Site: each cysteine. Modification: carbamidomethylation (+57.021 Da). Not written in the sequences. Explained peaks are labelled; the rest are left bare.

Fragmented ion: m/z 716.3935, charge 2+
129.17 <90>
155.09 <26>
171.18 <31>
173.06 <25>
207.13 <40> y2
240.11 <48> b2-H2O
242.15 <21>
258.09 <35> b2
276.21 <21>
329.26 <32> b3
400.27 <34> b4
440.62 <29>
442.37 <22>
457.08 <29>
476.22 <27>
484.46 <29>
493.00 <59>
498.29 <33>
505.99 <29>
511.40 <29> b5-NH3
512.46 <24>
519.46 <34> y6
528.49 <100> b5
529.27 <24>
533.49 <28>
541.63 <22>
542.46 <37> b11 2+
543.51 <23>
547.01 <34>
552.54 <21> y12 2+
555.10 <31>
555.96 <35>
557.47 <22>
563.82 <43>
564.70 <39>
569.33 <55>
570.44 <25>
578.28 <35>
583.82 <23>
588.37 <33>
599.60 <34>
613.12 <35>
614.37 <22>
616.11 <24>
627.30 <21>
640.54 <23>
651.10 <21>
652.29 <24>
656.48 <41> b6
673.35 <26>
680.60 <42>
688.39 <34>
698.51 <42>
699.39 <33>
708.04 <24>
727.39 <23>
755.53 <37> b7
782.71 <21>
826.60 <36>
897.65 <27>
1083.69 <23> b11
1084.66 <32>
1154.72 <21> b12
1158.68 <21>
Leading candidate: KEAAQKVGTVAAATS
Certainty: high
Formula: C60H106N18O22; Theoretical neutral mass: 1430.7729 Da; Precursor error: -0.3 ppm; Intensity explained: 26%; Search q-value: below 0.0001; Source protein: Polyadenylate-binding protein (Pabpc4, Q6PHQ9); Species: Mus musculus; Neutral mass: 1430.772 Da

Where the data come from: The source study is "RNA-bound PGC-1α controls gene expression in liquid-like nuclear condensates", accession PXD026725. Sample: Mus musculus. Enzyme used for proteolysis: trypsin. Fragment masses are of low resolution, good to about 0.5 m/z.